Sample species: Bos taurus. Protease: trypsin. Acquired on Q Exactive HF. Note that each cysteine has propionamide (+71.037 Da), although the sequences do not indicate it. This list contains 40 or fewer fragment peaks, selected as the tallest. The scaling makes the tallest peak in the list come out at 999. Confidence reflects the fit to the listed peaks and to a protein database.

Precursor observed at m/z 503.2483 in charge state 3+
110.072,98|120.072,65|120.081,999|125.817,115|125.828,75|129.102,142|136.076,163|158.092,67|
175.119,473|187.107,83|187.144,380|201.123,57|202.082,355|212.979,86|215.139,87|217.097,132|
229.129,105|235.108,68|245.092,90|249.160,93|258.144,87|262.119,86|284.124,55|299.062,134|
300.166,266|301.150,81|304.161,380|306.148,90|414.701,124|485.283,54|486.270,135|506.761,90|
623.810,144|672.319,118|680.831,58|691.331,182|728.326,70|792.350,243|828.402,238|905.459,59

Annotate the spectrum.
175.12: y1, 304.16: y2, 691.33: y6, 828.40: y7, 414.70: y7++, 506.76: y9++, 623.81: y11++, 680.83: y12++, 262.12: b2, 158.09: y1-NH3, 672.32: y12-NH3++, 245.09: b2-NH3, 202.08: internal NS, 217.10: internal SF-H2O, 235.11: internal SF, 110.07: H immonium, 120.08: F immonium

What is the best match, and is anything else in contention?
  FNSFAIHGSKDER, almost certain, 99%

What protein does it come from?
Chromosome 17 C4orf33 homolog (C17H4orf33, A0AAA9TF59), residues 132 to 144.